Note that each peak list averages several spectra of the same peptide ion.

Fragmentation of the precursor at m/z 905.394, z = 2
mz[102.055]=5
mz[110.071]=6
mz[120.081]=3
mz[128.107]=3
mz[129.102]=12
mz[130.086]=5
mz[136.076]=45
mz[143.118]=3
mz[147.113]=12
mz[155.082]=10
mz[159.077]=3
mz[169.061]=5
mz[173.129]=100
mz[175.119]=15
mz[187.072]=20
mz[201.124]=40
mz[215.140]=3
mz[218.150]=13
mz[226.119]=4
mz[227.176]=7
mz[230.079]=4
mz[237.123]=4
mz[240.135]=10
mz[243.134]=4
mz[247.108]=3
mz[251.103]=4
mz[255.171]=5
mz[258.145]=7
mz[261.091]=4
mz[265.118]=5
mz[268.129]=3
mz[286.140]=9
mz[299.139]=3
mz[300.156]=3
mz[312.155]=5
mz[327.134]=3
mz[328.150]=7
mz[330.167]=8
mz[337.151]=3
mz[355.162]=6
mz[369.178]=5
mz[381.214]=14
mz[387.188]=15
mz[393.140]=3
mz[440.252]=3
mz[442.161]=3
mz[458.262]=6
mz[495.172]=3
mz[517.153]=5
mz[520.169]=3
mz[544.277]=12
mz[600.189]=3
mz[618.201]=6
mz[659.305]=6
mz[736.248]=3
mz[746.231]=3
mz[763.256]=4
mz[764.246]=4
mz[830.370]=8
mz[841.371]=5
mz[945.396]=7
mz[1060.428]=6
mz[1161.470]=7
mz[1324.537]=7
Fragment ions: a2 (173.13), imm Y (136.08), b2 (201.12), internal EG (187.07), b4 (387.19), y3 (381.21), y2 (218.15), y1 (147.11), y1-H2O (129.10), y4 (544.28), internal EGV (286.14), y7 (830.37), b3 (330.17), y10 (1161.47), y11 (1324.54), y8 (945.40), y9 (1060.43), y5 (659.31), internal EG-H2O (169.06), internal YT (265.12), imm E (102.06), y1-NH3 (130.09), b4-H2O (369.18), b3-H2O (312.16), internal ND (230.08), internal YT-CO (237.12), internal IE (243.13), internal YY (327.13), internal YY-CO (299.14), internal EGV-H2O (268.13), internal YTDN[Deamidated] (495.17), internal IEG (300.16), internal EG-CO (159.08), internal IE-CO (215.14), internal DYY (442.16), internal YT-H2O (247.11), internal NDY (393.14)
Sequence: SIEGVYTDN[Deamidated]GNDYYAK 98%
Explained intensity: 75% | Organism: Escherichia coli | Order not shown by the fragments: S1-I2, G10-N11

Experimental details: Species: Escherichia coli. MS2 fragmentation method: HCD.